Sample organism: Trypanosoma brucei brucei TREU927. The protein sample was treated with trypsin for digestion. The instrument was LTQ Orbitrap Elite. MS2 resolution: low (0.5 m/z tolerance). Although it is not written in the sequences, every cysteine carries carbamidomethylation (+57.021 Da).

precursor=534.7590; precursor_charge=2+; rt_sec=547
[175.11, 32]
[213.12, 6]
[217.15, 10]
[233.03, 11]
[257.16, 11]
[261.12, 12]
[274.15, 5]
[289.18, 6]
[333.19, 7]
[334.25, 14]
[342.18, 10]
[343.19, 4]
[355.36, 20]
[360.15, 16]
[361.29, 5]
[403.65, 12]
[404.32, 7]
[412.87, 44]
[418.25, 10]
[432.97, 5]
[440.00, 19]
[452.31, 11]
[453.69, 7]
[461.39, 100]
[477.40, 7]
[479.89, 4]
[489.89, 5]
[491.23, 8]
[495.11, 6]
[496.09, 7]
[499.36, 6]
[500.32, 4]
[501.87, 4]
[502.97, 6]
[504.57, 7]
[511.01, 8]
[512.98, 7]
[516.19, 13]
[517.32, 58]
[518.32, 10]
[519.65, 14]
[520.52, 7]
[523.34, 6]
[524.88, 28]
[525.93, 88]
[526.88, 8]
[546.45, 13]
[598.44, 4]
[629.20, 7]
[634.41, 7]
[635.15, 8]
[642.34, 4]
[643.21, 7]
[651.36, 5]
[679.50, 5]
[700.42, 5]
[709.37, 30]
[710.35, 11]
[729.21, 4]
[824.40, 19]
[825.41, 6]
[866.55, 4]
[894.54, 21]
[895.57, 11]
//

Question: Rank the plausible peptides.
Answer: {"FPDYKQDR": 0.99}

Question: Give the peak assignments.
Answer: y7++ (461.39); parent-H2O++ (525.93); y6++ (412.87); y1 (175.11); y5 (709.37); b7 (894.54); y5++ (355.36); y6 (824.40); b3 (360.15); y4 (546.45); y5 13C (710.35); b7 13C (895.57); y7-H2O++ (452.31); y3 (418.25); a2 (217.15); b3-H2O (342.18); y6 13C (825.41); b4 (523.34); b5 (651.36); b3 13C (361.29)

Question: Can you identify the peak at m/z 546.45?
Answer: The peak at m/z 546.45 is assigned to y4, which represents the last 4 residues (KQDR), charge 1+.

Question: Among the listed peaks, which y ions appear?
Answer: y1, y3, y4, y5, y6 and y7.